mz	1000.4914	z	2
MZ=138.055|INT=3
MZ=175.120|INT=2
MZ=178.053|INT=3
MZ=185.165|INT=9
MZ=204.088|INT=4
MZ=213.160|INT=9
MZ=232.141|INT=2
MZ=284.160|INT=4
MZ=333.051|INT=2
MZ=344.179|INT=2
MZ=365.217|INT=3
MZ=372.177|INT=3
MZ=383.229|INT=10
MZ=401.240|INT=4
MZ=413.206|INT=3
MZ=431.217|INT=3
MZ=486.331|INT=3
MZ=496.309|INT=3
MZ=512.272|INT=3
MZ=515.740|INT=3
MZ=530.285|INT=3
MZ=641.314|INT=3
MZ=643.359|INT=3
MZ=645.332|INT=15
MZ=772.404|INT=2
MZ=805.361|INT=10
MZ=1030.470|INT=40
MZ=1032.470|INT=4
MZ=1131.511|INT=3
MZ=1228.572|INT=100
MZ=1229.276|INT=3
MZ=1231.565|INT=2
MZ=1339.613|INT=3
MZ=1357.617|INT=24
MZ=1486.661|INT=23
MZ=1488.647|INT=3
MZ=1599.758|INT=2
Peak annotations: 175.120 is y1 | 185.165 is a2 | 213.160 is b2 | 232.141 is y2 | 372.177 is internal LEE | 383.229 is b4-H2O | 401.240 is b4 | 431.217 is internal STLE | 496.309 is b5-H2O | 515.740 is y9++ | 643.359 is b6 | 645.332 is y6 | 772.404 is b7 | 805.361 is y7 | 1030.470 is y9 | 1131.511 is y10 | 1228.572 is y11 | 1339.613 is y12-H2O | 1357.617 is y12 | 1486.661 is y13 | 1599.758 is y14
Top candidate: VISTLEEPTPQC(cam)PTSQGR - 99%
Molecular formula: C83H138N24O31S | Monoisotopic mass: 1998.9681 Da | Precursor mass error: +0.1 ppm | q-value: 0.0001 | Protein: Dopamine beta-hydroxylase (DBH, P09172) | Precursor neutral mass: 1998.968 Da

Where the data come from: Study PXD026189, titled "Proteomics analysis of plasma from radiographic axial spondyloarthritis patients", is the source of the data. Material from Homo sapiens was analysed. The sample: material: depleted plasma; treatment: adalimumab; clinical group: axial spondyloarthritis, responder. The protease used was trypsin. MS/MS acquired on Q Exactive HF.